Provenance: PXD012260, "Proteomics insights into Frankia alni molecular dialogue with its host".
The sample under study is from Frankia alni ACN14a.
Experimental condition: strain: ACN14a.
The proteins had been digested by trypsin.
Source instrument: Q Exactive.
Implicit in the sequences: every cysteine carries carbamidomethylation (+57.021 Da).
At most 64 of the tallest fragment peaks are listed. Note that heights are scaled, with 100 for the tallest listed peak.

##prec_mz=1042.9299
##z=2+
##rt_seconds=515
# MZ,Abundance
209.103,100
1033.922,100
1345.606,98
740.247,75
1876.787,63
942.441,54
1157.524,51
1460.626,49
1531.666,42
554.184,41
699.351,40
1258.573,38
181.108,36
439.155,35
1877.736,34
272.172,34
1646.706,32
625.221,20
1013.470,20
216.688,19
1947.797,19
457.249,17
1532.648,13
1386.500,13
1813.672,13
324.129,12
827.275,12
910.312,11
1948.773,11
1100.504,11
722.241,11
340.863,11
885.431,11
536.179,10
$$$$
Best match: HADDDADSTGSAGGEGGQGQPR
Confidence: very strong
Modifications: none; Elemental formula: C79H121N29O38; Calculated monoisotopic mass: 2083.8427 Da; Precursor error: +1.2 ppm; Share of listed intensity explained: 86%; Bond coverage: 15 of 21; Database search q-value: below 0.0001; Protein match: Integral membrane protein (FRAAL5896, Q0RDE8); Position in protein: 343-364; Neutral mass: 2083.845 Da
Annotated peaks: 272.172 (y_2) | 457.249 (y_4) | 699.351 (y_7) | 942.441 (y_10) | 1013.470 (y_11) | 1100.504 (y_12) | 1157.524 (y_13) | 1258.573 (y_14) | 1345.606 (y_15) | 1460.626 (y_16) | 1531.666 (y_17) | 1646.706 (y_18) | 1947.797 (y_21) | 209.103 (b_2) | 324.129 (b_3) | 439.155 (b_4) | 554.184 (b_5) | 625.221 (b_6) | 740.247 (b_7) | 827.275 (b_8) | 1386.500 (b_15) | 1813.672 (b_20) | 536.179 (b_5-H2O) | 722.241 (b_7-H2O) | 910.312 (b_9-H2O) | 181.108 (a_2) | 1033.922 (parent-H2O++)